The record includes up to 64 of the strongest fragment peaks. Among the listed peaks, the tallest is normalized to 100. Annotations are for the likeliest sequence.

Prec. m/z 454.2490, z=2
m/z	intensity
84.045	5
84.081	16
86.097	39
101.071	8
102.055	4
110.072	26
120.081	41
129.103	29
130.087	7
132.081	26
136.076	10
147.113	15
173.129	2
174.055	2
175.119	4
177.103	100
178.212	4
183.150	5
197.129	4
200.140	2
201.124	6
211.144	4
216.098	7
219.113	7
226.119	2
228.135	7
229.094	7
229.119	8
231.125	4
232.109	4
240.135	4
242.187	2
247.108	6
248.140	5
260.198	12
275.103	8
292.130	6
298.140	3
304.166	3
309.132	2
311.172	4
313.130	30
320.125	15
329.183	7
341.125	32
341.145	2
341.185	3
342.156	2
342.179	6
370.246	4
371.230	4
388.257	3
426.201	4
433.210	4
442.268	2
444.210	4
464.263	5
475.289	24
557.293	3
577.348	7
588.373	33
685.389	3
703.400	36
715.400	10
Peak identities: y1 at 147.11, y2 at 260.20, y4 at 475.29, y5 at 588.37, b2 at 320.13, b3 at 433.21, y1-H2O at 129.10, y1-NH3 at 130.09, y2-H2O at 242.19, a2 at 292.13, int. LNT-H2O at 311.17, int. LNT at 329.18, int. LNTL at 442.27, imm. K-NH3 at 84.08, imm. L/I at 86.10, imm. Y at 136.08
Ranking:
  (ac)-NYLNTLK, 99%
PTMs: acetylation on the N-terminus; Calculated monoisotopic mass: 906.4811 Da; Mass error: +2.6 ppm; Backbone bonds with an ion: 4 of 6

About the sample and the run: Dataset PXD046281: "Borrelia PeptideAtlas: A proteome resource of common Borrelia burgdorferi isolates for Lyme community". Sample organism: Borreliella burgdorferi. Conditions of this sample: run type: fraction series; strain: B31-5A4; extract: total proteome, high pH reversed-phase fractionation; fraction: fraction 3.